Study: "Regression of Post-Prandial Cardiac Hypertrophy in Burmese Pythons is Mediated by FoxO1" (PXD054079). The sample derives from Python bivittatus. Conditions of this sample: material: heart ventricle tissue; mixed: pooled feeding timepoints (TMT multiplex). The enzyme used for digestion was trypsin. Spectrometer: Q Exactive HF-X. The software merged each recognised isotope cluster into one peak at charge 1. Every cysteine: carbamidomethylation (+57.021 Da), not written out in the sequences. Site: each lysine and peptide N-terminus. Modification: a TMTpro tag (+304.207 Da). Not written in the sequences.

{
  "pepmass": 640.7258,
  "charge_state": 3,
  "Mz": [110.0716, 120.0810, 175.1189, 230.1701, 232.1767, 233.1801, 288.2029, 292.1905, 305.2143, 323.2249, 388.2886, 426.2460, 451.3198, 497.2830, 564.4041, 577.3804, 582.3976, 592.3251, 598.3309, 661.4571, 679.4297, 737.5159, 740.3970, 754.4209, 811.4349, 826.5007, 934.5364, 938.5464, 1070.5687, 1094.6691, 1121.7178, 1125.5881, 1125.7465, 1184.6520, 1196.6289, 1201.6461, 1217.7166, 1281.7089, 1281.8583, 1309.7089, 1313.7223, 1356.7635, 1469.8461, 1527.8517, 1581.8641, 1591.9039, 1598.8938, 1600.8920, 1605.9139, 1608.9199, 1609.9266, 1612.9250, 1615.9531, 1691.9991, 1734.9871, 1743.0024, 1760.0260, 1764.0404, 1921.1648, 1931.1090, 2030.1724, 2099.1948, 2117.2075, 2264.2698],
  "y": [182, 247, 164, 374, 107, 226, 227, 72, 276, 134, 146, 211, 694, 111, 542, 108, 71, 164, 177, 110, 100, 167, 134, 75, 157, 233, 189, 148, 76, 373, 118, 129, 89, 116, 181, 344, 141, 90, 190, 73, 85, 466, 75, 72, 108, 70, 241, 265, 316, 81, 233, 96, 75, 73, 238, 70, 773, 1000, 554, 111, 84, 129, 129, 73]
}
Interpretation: KIEDFDIK (very strong, 99%)
Mods: only the fixed ones
Chemical formula: C70[13C]21H149N13[15N]6O24
Theoretical neutral mass: 1919.1549 Da
Precursor mass error: +0.3 ppm
Intensity explained: 26%
Cleavages seen: 6 of 7
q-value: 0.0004
Organism: Python bivittatus
Observed mass: 1919.156 Da
Ions assigned:
- y1+, 451.3198
- y2+, 564.4041
- y3+, 679.4297
- y4+, 826.5007
- y6+, 1070.5687
- y7++, 592.3251
- b1+, 737.5159
- b4+, 1094.6691
- b6+, 1356.7635
- b7+, 1469.8461
- immonium F, 120.0810
- tag ion, 305.2143